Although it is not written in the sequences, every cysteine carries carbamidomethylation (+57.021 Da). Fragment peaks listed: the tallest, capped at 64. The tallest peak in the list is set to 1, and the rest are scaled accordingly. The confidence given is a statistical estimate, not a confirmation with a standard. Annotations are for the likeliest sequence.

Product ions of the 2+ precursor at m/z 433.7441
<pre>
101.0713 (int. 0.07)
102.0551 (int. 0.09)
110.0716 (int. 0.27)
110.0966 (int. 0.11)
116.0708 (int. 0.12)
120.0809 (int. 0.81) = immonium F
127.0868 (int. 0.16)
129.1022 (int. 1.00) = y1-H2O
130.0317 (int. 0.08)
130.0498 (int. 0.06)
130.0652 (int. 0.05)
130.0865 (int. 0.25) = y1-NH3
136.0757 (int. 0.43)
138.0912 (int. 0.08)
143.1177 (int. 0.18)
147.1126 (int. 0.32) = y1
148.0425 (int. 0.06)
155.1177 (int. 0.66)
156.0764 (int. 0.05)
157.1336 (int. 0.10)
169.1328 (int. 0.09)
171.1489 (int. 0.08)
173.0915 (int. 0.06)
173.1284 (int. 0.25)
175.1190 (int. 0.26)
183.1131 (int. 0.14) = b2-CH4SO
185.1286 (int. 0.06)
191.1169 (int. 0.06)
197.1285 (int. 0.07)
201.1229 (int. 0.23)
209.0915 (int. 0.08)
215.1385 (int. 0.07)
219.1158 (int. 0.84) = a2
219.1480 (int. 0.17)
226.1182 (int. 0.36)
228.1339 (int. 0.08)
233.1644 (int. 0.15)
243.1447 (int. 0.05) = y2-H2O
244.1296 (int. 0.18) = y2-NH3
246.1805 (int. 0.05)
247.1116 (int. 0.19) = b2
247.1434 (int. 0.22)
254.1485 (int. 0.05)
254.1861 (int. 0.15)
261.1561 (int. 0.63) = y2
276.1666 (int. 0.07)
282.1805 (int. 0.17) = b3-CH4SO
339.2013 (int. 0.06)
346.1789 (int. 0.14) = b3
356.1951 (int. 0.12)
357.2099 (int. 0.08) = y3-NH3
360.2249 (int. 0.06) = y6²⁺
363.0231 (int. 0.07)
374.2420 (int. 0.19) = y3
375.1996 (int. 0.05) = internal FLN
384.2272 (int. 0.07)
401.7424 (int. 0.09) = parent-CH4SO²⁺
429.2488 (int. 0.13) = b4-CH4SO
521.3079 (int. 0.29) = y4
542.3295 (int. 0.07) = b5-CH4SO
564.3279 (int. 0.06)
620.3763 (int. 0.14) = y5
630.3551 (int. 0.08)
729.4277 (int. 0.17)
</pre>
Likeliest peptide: M[+15.9949]VVFLNK
Estimated probability: 99%
Mods: oxidation on M1; Error: +0.6 ppm; Intensity explained: 50%; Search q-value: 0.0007

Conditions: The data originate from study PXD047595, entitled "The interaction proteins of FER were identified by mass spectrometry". The sample is from Arabidopsis thaliana. The protease here was trypsin. Instrument used: Q Exactive Plus. Fragmentation used: HCD.